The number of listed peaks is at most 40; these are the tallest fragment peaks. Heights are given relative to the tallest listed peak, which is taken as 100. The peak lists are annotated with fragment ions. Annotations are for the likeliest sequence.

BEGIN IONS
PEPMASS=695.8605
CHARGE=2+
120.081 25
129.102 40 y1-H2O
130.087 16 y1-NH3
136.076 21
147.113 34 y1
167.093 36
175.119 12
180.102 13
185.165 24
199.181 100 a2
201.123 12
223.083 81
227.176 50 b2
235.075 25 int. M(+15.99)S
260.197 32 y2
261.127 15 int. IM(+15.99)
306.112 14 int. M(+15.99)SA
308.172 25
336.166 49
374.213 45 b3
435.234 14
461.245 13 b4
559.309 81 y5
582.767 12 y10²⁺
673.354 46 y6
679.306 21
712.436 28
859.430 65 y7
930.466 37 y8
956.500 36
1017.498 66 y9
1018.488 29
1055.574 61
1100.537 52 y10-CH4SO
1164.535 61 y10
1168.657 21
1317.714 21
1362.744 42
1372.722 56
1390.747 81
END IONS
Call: IIM(+15.99)SAWNPSDLK - 99%
PTMs: oxidation on M3 | Formula: C62H99N15O19S | Calculated monoisotopic mass: 1389.6962 Da | Precursor error: +7.3 ppm | Order not fixed by the main ion series: P8-D10

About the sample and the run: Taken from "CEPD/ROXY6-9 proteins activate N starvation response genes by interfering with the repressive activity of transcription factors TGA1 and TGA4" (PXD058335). organism=Arabidopsis thaliana. Conditions of this sample: strain: Col-0; material: root; treatment: biotin 150 µM, 1 h; extract: streptavidin pull-down of biotinylated proteins. Protease for the digest: trypsin. The spectra were recorded on Q Exactive HF. Fragment peaks have been charge-reduced to 1+ wherever their charge could be determined.